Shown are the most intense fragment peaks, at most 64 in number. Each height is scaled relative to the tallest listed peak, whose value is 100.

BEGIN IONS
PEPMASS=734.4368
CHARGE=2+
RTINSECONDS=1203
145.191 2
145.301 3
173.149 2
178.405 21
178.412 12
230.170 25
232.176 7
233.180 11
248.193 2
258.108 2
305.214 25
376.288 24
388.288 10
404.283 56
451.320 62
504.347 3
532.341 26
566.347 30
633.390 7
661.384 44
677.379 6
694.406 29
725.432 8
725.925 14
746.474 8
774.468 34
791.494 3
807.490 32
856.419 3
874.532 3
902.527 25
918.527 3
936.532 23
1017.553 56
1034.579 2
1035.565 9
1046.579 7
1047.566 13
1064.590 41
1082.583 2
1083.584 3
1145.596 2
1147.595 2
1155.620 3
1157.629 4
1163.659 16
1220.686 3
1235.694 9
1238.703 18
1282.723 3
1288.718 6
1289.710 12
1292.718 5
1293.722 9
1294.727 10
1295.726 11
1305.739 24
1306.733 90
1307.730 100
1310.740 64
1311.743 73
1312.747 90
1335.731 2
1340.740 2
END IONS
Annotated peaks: 451.320 = y1 +K[+304.2071]; 566.347 = y2 +D; 694.406 = y3 +Q; 807.490 = y4 +L; 936.532 = y5 +E; 1064.590 = y6 +Q; 404.283 = b1 +[+304.2071]-V; 532.341 = b2 +Q; 661.384 = b3 +E; 774.468 = b4 +L; 902.527 = b5 +Q; 1017.553 = b6 +D; 677.379 = y3-NH3; 918.527 = y5-H2O; 1046.579 = y6-H2O; 1047.566 = y6-NH3; 376.288 = a1; 504.347 = a2; 633.390 = a3; 746.474 = a4; 874.532 = a5; 725.432 = precursor-H2O++; 725.925 = precursor-NH3++; 258.108 = int QE; 305.214 = cleaved tag
Putative peptide: [+304.2071]-VQELQDK[+304.2071]
Reliability: 99%
Elemental formula: C52[13C]14H112N12[15N]4O20
Share of listed intensity explained: 46%
Protein: Apolipoprotein A-I (APOA1, P15497)
Residues: 157-163
Species: Bos taurus
Neutral mass: 1466.859 Da

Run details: Organism of origin: Homo sapiens. Protease used: trypsin. For these measurements the instrument was Orbitrap Fusion Lumos and fragmentation was done by HCD.